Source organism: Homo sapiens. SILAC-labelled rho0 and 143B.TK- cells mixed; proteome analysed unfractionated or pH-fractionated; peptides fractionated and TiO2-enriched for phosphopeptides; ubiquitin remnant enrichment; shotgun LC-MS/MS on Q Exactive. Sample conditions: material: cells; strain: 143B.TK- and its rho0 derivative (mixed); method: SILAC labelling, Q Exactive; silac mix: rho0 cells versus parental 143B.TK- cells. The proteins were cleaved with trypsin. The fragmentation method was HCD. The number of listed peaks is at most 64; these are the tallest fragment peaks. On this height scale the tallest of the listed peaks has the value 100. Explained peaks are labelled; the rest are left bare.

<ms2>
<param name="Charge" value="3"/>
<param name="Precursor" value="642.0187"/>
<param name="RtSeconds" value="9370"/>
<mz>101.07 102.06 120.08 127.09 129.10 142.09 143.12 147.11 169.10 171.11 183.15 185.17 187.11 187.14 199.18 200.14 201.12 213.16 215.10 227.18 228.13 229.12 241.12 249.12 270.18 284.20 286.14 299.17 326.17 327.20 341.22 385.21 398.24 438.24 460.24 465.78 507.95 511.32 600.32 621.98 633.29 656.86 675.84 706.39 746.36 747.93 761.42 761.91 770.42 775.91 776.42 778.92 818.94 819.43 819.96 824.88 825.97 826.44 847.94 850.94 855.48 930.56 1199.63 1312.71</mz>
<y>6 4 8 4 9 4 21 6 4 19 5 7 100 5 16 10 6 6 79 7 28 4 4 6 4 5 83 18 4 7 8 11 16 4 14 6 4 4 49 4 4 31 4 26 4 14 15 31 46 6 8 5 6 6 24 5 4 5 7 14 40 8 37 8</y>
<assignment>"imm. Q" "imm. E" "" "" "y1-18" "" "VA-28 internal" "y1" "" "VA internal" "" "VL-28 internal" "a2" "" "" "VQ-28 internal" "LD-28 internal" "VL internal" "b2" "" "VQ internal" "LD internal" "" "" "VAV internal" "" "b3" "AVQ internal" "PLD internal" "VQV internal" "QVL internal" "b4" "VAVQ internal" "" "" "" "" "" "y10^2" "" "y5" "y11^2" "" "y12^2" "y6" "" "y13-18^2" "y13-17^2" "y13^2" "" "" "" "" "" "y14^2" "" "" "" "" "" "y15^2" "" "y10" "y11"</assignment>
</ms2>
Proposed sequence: DVAVQVLPLDKIEENNK (prob. 0.99)
Modifications: none
Chemical formula: C84H142N22O29
Mass error: +1.5 ppm
Explained intensity: 80%
Cleavages seen: 9 of 16
From protein: Protein TALPID3 (KIAA0586, Q9BVV6)
Protein positions: 80-96
Organism: Homo sapiens